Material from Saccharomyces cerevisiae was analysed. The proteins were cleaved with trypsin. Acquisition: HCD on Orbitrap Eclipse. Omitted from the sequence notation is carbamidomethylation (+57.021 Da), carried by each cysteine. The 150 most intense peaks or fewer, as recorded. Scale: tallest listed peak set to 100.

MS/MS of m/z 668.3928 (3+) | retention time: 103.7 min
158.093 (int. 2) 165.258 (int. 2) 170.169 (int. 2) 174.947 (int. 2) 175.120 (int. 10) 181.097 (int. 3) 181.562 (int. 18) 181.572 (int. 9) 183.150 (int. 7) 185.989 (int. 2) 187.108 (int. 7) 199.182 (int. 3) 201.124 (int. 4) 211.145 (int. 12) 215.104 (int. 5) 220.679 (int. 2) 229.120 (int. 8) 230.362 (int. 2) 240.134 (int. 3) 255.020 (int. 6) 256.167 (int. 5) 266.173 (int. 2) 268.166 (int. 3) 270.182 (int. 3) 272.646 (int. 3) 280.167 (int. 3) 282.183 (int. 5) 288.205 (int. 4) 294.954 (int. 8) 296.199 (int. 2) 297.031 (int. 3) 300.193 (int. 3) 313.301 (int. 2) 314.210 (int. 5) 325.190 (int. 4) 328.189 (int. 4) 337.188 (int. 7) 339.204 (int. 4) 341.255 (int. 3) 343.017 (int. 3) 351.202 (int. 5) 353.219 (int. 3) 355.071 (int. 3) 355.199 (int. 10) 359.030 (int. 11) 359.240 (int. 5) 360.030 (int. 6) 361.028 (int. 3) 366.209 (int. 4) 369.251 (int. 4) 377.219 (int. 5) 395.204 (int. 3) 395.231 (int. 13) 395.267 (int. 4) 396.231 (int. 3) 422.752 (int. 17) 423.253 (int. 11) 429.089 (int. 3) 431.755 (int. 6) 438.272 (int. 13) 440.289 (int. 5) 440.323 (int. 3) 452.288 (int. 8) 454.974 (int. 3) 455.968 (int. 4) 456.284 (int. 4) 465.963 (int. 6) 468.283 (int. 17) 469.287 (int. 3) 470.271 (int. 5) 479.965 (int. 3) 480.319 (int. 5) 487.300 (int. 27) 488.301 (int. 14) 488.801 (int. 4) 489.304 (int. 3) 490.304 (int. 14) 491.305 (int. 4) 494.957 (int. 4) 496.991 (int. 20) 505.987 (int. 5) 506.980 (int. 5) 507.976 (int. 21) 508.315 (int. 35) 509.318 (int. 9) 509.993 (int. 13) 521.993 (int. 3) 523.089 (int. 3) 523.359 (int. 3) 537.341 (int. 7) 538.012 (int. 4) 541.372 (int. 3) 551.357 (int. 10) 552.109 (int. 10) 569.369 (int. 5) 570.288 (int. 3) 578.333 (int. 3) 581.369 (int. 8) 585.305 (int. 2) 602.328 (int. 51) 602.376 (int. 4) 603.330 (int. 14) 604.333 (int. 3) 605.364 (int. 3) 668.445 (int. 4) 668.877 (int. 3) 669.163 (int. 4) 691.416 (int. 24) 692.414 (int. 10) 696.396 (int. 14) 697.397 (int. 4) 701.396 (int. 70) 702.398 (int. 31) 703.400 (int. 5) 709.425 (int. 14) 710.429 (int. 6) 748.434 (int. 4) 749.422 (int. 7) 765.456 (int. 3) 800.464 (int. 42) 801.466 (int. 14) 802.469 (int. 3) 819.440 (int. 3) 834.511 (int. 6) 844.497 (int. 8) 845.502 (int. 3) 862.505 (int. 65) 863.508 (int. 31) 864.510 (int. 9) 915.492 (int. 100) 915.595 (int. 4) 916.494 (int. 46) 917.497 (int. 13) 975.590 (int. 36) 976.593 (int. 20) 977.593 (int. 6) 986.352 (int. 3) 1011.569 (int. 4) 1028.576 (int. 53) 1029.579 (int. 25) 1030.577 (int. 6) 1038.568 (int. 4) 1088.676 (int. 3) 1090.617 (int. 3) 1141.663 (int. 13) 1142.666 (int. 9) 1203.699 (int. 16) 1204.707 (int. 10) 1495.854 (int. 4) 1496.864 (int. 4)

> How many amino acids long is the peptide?
Number of residues: 18.

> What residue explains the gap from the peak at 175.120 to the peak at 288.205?
Subtraction gives 113.085, which matches the residue mass of leucine or isoleucine (L/I) (113.084).

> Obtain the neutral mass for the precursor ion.
First m/z − 1.00728, then × 3: 2002.157 Da.

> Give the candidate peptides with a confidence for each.
* IPPTVPSK(ac)IIDVVDQALR, 0.99

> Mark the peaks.
mz,ion
158.093,y1-NH3
175.120,y1
183.150,a2
187.108,int DV-CO
201.124,int TV
211.145,b2
215.104,int DV
229.120,int ID
288.205,y2
328.189,int IDV
337.188,int PSK(ac)-H2O
351.202,y6 2+
355.199,int PSK(ac)
359.240,y3
395.231,int PPTV
396.231,int PPTV M+1
422.752,b8-H2O 2+
423.253,b8-H2O 2+ M+1
431.755,b8 2+
468.283,int PSK(ac)I
469.287,y4-H2O
470.271,y4-NH3
480.319,a5
487.300,y4
488.301,y4 M+1
489.304,y4 M+2
490.304,b5-H2O
491.305,b5-H2O M+1
508.315,b5
509.318,b5 M+1
581.369,int PSK(ac)II
585.305,y5-NH3
602.328,y5
603.330,y5 M+1
604.333,y5 M+2
605.364,b6
696.396,int PSK(ac)IID
697.397,int PSK(ac)IID M+1
701.396,y6
702.398,y6 M+1
703.400,y6 M+2
748.434,y13 2+
800.464,y7
801.466,y7 M+1
802.469,y7 M+2
834.511,a8
844.497,b8-H2O
845.502,b8-H2O M+1
862.505,b8
863.508,b8 M+1
864.510,b8 M+2
915.492,y8
916.494,y8 M+1
917.497,y8 M+2
975.590,b9
976.593,b9 M+1
977.593,b9 M+2
1028.576,y9
1029.579,y9 M+1
1030.577,y9 M+2
1088.676,b10
1141.663,y10
1142.666,y10 M+1
1203.699,b11
1204.707,b11 M+1
1495.854,y13
1496.864,y13 M+1

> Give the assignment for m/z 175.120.
m/z 175.120 is due to y1, that is, the last residue (R), charge 1+.

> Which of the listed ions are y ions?
y1, y2, y3, y4, y5, y6, y7, y8, y9, y10 and y13.